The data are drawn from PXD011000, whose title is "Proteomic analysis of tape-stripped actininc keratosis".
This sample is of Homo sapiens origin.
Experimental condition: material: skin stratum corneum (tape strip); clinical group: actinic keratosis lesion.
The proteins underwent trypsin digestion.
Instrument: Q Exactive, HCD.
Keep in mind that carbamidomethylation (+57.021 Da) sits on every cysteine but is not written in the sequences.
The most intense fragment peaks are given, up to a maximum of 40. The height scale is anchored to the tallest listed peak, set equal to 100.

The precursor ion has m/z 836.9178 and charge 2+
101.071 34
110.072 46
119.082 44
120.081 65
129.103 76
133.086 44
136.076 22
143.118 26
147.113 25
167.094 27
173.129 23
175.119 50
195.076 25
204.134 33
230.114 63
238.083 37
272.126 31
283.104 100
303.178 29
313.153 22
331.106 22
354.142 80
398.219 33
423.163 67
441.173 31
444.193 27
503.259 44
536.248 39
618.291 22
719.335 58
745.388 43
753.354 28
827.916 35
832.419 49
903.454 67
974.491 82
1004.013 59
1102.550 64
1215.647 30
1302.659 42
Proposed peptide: none found
Measured neutral mass: 1671.821 Da